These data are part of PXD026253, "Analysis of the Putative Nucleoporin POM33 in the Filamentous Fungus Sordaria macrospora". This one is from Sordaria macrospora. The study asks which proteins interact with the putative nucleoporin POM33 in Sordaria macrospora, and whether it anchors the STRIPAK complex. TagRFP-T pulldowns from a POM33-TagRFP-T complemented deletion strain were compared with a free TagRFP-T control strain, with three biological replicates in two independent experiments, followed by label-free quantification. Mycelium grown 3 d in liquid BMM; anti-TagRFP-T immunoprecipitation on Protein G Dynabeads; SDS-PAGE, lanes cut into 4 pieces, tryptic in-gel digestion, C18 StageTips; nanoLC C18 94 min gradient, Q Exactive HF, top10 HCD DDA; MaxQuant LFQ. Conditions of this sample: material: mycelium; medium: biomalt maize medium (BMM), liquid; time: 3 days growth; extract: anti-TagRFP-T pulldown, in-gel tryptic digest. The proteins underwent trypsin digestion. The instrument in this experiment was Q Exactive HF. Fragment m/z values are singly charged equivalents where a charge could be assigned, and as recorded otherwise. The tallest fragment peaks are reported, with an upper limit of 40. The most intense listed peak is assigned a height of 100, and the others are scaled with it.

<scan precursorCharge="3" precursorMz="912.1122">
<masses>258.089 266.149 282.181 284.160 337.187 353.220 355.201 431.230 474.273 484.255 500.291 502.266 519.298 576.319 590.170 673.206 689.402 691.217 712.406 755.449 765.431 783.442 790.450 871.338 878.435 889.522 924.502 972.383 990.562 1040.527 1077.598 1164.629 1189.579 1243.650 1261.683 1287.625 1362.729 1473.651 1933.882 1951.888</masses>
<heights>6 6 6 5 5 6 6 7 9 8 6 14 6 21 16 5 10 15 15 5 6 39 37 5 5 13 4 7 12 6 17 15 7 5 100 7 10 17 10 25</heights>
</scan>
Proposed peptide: APSVFPLAPC(+57.02)C(+57.02)GDTPSSTVTLGC(+57.02)LVK (0.99)
Formula: C118H192N30O38S3
Calculated monoisotopic mass: 2733.3176 Da
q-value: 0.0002
Measured neutral mass: 2733.315 Da
Residues the ladder does not order: A1-V4, P6-L7, P9-C10, C11-D13, C23-K26
Fragment assignments: 1261.68 (y12) | 783.44 (b8) | 790.45 (y7) | 1951.89 (y18) | 576.32 (y5) | 1077.60 (y10) | 1473.65 (b14) | 590.17 (internal PC(+57.02)C(+57.02)GD) | 1164.63 (y11) | 712.41 (b7) | 691.22 (internal PC(+57.02)C(+57.02)GDT) | 502.27 (b5) | 889.52 (y8) | 990.56 (y9) | 689.40 (y6) | 1362.73 (y13) | 1933.88 (y18-H2O) | 474.27 (a5) | 484.26 (b5-H2O) | 431.23 (internal PSVF) | 765.43 (b8-H2O) | 519.30 (y4) | 282.18 (internal PLA) | 1040.53 (b10) | 266.15 (internal PSV-H2O) | 355.20 (b4) | 258.09 (internal PC(+57.02)) | 284.16 (internal PSV) | 755.45 (a8) | 337.19 (b4-H2O)